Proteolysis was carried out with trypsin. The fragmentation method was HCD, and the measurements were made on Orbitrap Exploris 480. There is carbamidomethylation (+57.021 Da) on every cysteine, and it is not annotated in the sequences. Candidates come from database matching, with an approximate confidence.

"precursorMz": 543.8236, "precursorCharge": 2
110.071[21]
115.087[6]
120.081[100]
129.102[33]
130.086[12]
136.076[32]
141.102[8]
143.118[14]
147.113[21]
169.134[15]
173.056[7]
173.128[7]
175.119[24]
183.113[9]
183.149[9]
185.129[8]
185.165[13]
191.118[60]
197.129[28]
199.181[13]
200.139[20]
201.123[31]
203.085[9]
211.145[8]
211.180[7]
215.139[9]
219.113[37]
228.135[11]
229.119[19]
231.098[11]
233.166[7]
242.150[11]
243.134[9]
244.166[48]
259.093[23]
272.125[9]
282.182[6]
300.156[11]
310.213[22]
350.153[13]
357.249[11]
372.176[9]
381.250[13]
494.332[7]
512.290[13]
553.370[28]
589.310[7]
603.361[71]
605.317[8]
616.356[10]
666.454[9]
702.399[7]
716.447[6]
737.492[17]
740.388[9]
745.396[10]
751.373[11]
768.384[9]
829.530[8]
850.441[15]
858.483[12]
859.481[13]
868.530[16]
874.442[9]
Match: AFMALPVIPK (99%)
Modifications: none | Formula: C53H87N11O11S | Calculated mass: 1085.6307 Da | Precursor error: +1.8 ppm | Backbone bonds with an ion: 7 of 9 | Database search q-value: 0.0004 | Observed mass: 1085.633 Da | Peptide ends: one end was not made by the enzyme | Order not fixed by the main ion series: A1-F2, P6-V7
Interpreted peaks: 147.113 is y1; 244.166 is y2; 357.249 is y3; 553.370 is y5; 666.454 is y6; 737.492 is y7; 868.530 is y8; 219.113 is b2; 350.153 is b3; 129.102 is y1-18; 130.086 is y1-17; 191.118 is a2; 282.182 is internal ALP; 310.213 is internal LPV; 381.250 is internal ALPV; 120.081 is imm F